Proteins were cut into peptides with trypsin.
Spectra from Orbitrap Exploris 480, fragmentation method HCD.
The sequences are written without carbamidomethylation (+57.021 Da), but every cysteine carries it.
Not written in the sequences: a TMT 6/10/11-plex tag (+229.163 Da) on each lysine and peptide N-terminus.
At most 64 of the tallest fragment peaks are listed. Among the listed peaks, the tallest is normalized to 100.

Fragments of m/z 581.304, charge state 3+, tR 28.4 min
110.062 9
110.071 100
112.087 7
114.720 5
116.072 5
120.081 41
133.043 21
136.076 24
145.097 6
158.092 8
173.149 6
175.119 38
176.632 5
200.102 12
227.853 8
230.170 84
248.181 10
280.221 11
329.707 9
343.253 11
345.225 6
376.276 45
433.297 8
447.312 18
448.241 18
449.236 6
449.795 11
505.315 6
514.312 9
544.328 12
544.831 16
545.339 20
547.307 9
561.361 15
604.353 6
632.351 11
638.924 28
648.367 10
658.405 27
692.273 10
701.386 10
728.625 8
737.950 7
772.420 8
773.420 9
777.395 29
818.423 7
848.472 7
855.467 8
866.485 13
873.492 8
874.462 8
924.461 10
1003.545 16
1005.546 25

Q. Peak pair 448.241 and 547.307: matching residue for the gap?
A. The peaks are 99.066 apart, matching valine (V) with residue mass 99.068.

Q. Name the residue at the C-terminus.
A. K (lysine).

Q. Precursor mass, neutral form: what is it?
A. It is 1740.890 Da, since (m/z − 1.00728) × 3 gives that value.

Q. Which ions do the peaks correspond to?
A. 120.081: immonium F, 133.043: immonium C(cam), 230.170: whole tag, 329.707: y4 2+, 376.276: y1, 447.312: y2, 448.241: b1, 544.328: y3-NH3, 547.307: b2, 561.361: y3, 648.367: b3, 658.405: y4, 777.395: b4, 818.423: y5, 924.461: b5

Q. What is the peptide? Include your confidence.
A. W(diox)VTEFCPNAK
Chance of being right: 0.90